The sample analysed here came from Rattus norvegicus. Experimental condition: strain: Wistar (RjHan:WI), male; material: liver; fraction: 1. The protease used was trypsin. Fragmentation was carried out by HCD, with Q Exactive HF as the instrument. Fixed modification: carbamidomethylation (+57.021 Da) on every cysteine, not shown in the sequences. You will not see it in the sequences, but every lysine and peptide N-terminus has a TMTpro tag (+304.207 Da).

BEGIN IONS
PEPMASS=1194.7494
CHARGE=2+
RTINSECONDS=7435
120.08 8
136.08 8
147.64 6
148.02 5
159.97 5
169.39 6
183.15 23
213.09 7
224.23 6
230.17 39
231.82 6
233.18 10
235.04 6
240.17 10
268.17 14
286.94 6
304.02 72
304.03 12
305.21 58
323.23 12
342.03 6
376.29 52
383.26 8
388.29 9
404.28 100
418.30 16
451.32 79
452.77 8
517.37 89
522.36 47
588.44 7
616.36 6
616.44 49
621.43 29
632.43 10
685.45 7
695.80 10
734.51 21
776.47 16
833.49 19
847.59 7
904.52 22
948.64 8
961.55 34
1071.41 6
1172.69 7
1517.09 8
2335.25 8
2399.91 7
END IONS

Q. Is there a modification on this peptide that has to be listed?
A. No, there is none to report.

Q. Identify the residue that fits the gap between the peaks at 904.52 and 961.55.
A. Subtraction gives 57.03, which matches the residue mass of glycine (G) (57.02).

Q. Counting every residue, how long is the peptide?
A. It has 18 residues.

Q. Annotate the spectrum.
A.
- 268.17: internal GPI
- 305.21: whole tag
- 376.29: a1
- 383.26: internal IGIV
- 404.28: b1
- 451.32: y1
- 517.37: b2
- 522.36: y2
- 588.44: a3
- 616.44: b3
- 621.43: y3
- 734.51: y4
- 776.47: b4
- 833.49: b5
- 847.59: y5
- 904.52: b6
- 948.64: y6
- 961.55: b7

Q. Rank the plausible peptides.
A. VLVCGAGPIGIVTLLVAK (very strong, 99%)

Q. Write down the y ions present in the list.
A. y1, y2, y3, y4, y5 and y6.